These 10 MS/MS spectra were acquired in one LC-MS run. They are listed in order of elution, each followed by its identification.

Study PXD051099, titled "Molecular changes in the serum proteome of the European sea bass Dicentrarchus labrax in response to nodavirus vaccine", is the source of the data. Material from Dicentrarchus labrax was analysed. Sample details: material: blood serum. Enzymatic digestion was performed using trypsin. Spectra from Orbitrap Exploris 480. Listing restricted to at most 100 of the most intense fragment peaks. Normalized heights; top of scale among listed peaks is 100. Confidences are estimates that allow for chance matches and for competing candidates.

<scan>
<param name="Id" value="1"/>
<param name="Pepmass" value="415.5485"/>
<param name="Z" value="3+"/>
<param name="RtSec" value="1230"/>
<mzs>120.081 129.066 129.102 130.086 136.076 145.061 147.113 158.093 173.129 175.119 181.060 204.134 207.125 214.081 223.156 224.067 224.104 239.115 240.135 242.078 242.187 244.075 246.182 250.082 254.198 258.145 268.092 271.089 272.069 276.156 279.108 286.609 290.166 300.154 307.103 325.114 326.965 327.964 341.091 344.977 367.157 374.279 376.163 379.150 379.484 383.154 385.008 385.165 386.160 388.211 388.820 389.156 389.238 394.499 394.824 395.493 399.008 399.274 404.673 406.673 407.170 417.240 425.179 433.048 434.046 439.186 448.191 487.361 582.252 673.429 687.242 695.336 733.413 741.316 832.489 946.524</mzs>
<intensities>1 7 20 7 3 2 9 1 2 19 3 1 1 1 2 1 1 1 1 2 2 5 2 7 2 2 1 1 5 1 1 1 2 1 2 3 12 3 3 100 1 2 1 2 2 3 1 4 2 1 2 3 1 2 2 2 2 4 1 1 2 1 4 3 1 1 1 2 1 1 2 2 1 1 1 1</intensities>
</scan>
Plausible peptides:
#1 HTADM[Oxidation]DALKVK, probability 0.90
Molecular formula: C52H89N15O18S; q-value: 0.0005
Fragment matches:
129.102	y1-H2O
147.113	y1
130.086	y1-NH3
425.179	b4
246.182	y2
487.361	y4
687.242	b6
374.279	y3
407.170	b4-H2O
673.429	y6
239.115	b2
286.609	b5++

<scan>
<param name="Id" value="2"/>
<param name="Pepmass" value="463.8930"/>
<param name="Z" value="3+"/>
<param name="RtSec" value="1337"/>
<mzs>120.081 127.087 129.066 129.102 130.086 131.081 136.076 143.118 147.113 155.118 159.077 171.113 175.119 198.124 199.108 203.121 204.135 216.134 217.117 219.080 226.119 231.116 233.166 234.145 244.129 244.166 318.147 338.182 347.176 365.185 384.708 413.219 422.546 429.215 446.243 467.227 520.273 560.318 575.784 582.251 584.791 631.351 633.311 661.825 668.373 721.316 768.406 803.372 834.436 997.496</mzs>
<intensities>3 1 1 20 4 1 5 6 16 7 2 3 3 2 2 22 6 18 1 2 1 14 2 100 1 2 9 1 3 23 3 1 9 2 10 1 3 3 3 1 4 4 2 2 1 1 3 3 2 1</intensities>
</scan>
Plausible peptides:
#1 TGAYYSTVDKER, probability 0.90
Molecular formula: C60H92N16O22; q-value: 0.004
Fragment matches:
136.076	imm(Y)
175.119	y1
159.077	b2
834.436	y7
997.496	y8
131.081	a2

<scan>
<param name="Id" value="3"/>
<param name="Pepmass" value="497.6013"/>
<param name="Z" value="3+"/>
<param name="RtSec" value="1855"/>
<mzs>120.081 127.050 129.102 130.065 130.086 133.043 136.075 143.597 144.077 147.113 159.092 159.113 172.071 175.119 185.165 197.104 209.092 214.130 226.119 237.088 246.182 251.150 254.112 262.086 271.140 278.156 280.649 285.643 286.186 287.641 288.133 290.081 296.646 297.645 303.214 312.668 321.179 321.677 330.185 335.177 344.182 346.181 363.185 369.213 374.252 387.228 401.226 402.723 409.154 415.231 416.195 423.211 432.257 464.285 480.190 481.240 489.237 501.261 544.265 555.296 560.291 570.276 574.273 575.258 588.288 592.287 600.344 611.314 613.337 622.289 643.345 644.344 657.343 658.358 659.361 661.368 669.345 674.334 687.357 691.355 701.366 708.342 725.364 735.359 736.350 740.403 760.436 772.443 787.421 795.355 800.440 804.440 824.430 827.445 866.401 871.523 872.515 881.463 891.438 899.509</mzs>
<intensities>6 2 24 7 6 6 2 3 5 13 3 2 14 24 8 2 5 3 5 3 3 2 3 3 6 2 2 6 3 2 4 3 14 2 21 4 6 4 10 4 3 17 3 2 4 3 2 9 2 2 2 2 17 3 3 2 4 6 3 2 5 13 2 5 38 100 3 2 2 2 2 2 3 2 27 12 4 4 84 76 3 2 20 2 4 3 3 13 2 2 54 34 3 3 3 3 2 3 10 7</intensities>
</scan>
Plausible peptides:
#1 GRWTSVLVC[Carbamidomethyl]EKR, probability 0.99
Molecular formula: C64H107N21O18S; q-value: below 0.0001
Fragment matches:
592.287	y4
687.357	b6
691.355	y5
800.440	b7
588.288	b5
804.440	y6
659.361	a6
175.119	y1
303.214	y2
346.181	y5++
432.257	y3
296.646	y4++
570.276	b5-H2O
772.443	a7
402.723	y6++
899.509	b8
285.643	b5-H2O++
501.261	b4
133.043	imm(C(cam))
560.291	a5
575.258	y4-NH3
674.334	y5-NH3
335.177	b6-H2O++
288.133	y4-NH3++
669.345	b6-H2O
290.081	internal-C[Carbamidomethyl]E
344.182	b6++
214.130	b2
262.086	internal-C[Carbamidomethyl]E-CO
143.597	y2-NH3++
286.186	y2-NH3
159.092	imm(W)
574.273	y4-H2O
197.104	b2-NH3
415.231	y3-NH3
287.641	y4-H2O++
Likely also present: NGVNM[Oxidation]FAVK, 2+, precursor 498.25. Ions: y1 147.113, b2 172.071, y2 246.182, b3 271.140, y4 464.285, y6 725.364, y7 824.430

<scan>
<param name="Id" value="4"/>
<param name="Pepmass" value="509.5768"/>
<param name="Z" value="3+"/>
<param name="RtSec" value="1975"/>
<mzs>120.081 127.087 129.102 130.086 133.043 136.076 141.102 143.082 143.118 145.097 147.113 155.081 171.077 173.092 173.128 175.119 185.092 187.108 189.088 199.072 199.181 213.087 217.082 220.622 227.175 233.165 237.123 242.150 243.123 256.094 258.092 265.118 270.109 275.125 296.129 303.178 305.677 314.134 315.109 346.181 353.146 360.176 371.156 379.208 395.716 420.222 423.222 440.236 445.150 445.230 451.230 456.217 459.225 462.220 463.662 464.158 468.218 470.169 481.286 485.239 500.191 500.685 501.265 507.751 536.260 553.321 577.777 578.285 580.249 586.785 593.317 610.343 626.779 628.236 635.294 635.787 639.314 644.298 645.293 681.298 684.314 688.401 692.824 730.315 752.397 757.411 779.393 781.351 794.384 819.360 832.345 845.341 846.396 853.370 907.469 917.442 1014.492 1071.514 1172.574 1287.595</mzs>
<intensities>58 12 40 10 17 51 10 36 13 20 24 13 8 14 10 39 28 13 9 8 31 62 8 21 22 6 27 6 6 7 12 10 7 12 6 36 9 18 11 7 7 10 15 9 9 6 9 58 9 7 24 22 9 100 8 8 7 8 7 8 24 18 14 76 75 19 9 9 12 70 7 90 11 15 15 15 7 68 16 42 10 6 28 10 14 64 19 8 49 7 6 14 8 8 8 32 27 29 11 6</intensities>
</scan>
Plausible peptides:
#1 AAPDTGPC[Carbamidomethyl]FGLHQR, probability 0.99
Molecular formula: C65H99N21O20S; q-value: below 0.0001
Fragment matches:
462.220	y12+++
610.343	y5
507.751	y8++
536.260	y9++
586.785	y10++
644.298	y11++
757.411	y6
213.087	internal-PD
120.081	imm(F)
440.236	y3
175.119	y1
143.082	b2
303.178	y2
917.442	y7
1071.514	y9
692.824	y12++
185.092	internal-PD-CO
1014.492	y8
220.622	y3++
553.321	y4
314.134	internal-PDT
133.043	imm(C(cam))
635.294	y11-H2O++
635.787	y11-NH3++
628.236	internal-PDTGPC[Carbamidomethyl]
371.156	internal-PDTG
155.081	internal-GP
258.092	internal-PC[Carbamidomethyl]
127.087	internal-GP-CO
1172.574	y10
684.314	y12-NH3++
379.208	y6++
189.088	internal-DT-CO
459.225	y7++
305.677	y5++
577.777	y10-H2O++
199.072	internal-DT-H2O
217.082	internal-DT
593.317	y5-NH3
1287.595	y11

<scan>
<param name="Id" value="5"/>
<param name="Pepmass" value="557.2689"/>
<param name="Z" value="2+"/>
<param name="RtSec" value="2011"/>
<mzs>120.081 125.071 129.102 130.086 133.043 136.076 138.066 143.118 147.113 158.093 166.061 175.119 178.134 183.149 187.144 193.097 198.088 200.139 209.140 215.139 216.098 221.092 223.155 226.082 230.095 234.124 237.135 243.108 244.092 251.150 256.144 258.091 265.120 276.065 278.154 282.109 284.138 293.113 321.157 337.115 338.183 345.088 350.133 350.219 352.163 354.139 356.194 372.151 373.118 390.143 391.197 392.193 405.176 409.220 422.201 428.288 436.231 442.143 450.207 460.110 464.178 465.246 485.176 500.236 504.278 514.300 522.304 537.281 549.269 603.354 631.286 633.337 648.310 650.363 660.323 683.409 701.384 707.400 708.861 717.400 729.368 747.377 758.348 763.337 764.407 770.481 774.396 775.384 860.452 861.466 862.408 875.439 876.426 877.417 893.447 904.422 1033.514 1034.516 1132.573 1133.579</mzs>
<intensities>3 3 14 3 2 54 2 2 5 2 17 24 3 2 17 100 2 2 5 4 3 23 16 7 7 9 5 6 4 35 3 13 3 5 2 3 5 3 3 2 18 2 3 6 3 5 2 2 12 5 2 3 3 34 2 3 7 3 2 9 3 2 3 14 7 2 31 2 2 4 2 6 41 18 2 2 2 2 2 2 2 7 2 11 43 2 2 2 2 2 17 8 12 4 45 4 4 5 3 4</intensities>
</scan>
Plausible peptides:
#1 GYENQLAYR, probability 0.99
Molecular formula: C49H72N14O16; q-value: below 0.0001
Fragment matches:
193.097	a2
136.076	imm(Y)
893.447	y7
764.407	y6
409.220	y3
522.304	y4
175.119	y1
221.092	b2
650.363	y5
338.183	y2
876.426	y7-NH3
875.439	y7-H2O
747.377	y6-NH3
226.082	internal-EN-H2O
633.337	y5-NH3
243.108	internal-NQ
354.139	internal-ENQ-H2O
244.092	internal-EN
321.157	y2-NH3
216.098	internal-EN-CO
350.133	b3
265.120	internal-YE-CO
293.113	internal-YE
464.178	b4
392.193	y3-NH3
158.093	y1-NH3
356.194	internal-NQL
372.151	internal-ENQ
758.348	b7-H2O

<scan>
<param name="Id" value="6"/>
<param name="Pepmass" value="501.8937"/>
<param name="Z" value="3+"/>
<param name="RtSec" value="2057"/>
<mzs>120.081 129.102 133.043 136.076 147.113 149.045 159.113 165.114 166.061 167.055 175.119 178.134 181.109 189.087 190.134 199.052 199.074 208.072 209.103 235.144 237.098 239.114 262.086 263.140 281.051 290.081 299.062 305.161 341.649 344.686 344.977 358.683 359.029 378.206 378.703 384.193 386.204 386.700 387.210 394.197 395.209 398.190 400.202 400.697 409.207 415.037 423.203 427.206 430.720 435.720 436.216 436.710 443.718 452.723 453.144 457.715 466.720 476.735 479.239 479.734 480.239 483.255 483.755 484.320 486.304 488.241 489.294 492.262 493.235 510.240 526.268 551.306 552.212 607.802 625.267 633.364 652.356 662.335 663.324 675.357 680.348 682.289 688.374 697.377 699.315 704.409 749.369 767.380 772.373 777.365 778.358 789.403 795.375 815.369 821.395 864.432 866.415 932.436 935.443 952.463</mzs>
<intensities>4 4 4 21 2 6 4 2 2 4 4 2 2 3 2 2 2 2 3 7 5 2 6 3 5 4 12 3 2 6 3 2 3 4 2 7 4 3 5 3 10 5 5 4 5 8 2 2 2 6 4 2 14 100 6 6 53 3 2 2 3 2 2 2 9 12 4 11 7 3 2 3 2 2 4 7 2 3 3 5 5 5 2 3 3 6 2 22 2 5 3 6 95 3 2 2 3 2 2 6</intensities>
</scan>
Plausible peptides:
#1 C[Carbamidomethyl]EYVYNGEWRK, probability 0.90
Molecular formula: C67H94N18O20S; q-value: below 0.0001
Fragment matches:
136.076	imm(Y)
789.403	y6
952.463	y7
262.086	a2
453.144	b3
675.357	y5
133.043	a1
290.081	b2
129.102	y1-H2O
489.294	y3
476.735	y7++
772.373	y6-NH3
147.113	y1
935.443	y7-NH3
607.802	y9++
552.212	b4
526.268	y8++

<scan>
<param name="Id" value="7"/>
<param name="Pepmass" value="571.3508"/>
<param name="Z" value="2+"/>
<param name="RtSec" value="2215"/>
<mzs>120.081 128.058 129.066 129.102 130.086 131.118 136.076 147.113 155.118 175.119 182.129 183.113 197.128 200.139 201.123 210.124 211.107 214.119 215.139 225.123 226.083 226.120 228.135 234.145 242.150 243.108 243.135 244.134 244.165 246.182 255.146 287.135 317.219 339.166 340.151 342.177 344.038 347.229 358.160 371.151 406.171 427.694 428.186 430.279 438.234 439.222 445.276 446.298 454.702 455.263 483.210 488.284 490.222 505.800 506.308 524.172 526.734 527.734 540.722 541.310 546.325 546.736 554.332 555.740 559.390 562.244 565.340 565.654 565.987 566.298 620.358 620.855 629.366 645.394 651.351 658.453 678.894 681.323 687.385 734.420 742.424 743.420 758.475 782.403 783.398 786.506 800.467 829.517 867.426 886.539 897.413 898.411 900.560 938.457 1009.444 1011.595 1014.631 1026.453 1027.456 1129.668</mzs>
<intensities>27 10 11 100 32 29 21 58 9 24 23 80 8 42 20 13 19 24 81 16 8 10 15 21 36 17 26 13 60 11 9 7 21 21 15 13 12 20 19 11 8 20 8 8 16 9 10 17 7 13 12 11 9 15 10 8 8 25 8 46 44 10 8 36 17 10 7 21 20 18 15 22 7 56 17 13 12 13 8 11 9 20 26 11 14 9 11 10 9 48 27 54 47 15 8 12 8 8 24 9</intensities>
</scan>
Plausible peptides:
#1 IQNQVIVTVK, probability 0.99
Molecular formula: C51H92N14O15; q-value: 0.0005
Fragment matches:
129.102	y1-H2O
147.113	y1
900.560	y8
242.150	b2
130.086	y1-NH3
339.166	b3-NH3
347.229	y3
566.298	b5-NH3
559.390	y5
446.298	y4
225.123	b2-NH3
505.800	y9-H2O++
658.453	y6
1011.595	y9-NH3
246.182	y2
786.506	y7
Likely also present: LEDMYNQVK, 2+, precursor 570.27. Ions: b2 243.135, b3 358.160, y4 488.284, y5 651.351, y7 897.413, y8 1026.453

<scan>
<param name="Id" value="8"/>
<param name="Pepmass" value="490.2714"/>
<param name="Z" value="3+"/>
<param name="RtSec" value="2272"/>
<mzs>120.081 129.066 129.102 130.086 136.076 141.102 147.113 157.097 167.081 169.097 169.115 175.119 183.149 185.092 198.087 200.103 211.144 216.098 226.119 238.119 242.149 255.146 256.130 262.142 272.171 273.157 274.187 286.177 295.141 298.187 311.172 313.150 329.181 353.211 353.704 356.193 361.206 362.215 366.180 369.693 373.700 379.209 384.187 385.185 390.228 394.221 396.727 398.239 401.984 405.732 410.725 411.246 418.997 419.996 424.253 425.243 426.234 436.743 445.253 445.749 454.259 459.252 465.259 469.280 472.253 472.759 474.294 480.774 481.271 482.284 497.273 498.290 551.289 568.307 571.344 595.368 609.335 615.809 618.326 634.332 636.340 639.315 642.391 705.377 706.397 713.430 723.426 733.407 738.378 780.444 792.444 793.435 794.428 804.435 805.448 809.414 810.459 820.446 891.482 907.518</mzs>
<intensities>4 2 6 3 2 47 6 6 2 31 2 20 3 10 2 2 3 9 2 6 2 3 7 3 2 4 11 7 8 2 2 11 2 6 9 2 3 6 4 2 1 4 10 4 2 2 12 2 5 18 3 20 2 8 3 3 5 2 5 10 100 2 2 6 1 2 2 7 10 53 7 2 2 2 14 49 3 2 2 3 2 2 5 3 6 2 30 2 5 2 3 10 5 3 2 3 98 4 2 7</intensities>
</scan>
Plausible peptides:
#1 VATGLGQEAAPLVDK, probability 0.90
Molecular formula: C64H109N17O22; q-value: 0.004
Fragment matches:
571.344	y5
481.271	b6-H2O
286.177	y5++
129.102	y1-H2O
147.113	y1
738.378	b8-H2O
642.391	y6
424.253	b5-H2O
609.335	b7-H2O
361.206	y3
130.086	y1-NH3
262.142	y2
809.414	b9-H2O
329.181	b4
474.294	y4
311.172	b4-H2O
713.430	y7

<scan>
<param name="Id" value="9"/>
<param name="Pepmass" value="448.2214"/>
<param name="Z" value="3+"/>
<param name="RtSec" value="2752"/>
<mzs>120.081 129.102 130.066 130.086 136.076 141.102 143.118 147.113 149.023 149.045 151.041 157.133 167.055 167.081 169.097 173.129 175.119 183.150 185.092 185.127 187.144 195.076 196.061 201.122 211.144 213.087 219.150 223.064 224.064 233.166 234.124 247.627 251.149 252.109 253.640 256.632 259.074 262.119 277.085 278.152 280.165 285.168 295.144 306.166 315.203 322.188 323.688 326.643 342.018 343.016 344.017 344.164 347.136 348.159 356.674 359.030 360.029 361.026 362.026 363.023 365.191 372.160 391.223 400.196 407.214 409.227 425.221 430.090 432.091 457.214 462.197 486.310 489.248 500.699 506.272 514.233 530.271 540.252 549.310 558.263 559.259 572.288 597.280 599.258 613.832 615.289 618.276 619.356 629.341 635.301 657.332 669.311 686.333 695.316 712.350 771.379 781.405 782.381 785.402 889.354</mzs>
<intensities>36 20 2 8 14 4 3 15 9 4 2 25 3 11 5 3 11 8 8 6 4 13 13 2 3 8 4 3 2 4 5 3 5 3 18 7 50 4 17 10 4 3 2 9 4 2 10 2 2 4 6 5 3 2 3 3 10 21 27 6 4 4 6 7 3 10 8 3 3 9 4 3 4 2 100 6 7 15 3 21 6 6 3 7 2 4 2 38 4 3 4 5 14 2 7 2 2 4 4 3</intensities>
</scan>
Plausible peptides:
#1 RQDGTVNFFMK, probability 0.90
Molecular formula: C59H91N17O17S; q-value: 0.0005
Fragment matches:
120.081	imm(F)
558.263	b5
129.102	y1-H2O
147.113	y1
540.252	b5-H2O
686.333	y5
278.152	y2
457.214	b4
130.086	y1-NH3
425.221	y3
400.196	b3
530.271	a5
572.288	y4
669.311	y5-NH3
629.341	a6
785.402	y6
657.332	b6
285.168	b2
407.214	y3-H2O
771.379	b7

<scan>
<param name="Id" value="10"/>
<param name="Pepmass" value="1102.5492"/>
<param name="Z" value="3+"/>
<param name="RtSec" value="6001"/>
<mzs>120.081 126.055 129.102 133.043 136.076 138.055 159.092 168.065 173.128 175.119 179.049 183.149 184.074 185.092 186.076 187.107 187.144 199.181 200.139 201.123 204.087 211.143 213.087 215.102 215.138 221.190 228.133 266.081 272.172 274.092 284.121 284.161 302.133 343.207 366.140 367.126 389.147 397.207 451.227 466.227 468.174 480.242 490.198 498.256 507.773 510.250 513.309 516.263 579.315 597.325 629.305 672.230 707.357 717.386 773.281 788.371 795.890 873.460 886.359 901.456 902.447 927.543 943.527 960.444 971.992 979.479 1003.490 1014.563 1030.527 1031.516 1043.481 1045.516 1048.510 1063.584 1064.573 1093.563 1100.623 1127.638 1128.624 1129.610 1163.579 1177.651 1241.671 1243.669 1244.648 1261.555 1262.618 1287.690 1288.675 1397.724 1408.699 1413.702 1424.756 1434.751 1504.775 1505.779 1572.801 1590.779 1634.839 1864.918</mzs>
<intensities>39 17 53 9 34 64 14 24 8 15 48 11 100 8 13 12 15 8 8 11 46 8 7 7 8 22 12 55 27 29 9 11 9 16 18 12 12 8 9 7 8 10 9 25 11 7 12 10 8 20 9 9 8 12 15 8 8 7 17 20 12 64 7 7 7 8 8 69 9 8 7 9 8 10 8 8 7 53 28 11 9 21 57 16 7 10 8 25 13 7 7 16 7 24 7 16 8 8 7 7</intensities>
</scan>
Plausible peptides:
#1 GREM[Oxidation]LGQLLLNPSFATNTFLSIITGM[Oxidation]TTSC[Carbamidomethyl], probability 0.90
Molecular formula: C142H233N37O47S3; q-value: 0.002
Fragment matches:
1241.671	b11
266.081	y2
1127.638	b10
179.049	y1
120.081	imm(F)
901.456	b8
886.359	y8
773.281	y7
367.126	y3
507.773	b9++
451.227	b8++
490.198	b4
133.043	imm(C(cam))
672.230	y6
1045.516	b19-NH3++
468.174	y4
788.371	b7
1572.801	b14
971.992	b18-NH3++
873.460	a8
1408.699	b13-NH3